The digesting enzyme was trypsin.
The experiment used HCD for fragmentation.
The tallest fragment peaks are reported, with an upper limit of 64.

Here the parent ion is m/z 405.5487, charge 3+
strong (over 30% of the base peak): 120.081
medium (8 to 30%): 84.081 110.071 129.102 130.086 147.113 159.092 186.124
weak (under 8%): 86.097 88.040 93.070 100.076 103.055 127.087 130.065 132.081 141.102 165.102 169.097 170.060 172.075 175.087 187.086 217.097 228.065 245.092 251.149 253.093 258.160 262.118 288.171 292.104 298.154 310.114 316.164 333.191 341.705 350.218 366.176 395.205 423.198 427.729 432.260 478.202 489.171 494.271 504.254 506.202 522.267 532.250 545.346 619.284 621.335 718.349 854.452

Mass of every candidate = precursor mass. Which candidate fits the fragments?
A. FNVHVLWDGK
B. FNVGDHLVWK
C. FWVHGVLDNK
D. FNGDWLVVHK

B; FNVGDHLVWK.

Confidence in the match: 0.99
Annotation: {"147.113": "y1", "333.191": "y2", "432.260": "y3", "545.346": "y4", "341.705": "y5^2", "854.452": "y7", "427.729": "y7^2", "262.118": "b2", "129.102": "y1-18", "130.086": "y1-17", "316.164": "y2-17", "245.092": "b2-17", "251.149": "int. HL", "253.093": "int. DH", "310.114": "int. GDH", "350.218": "int. HLV", "366.176": "int. DHL", "423.198": "int. GDHL", "84.081": "immonium K-17", "86.097": "immonium L/I", "88.040": "immonium D", "110.071": "immonium H", "120.081": "immonium F", "159.092": "immonium W"}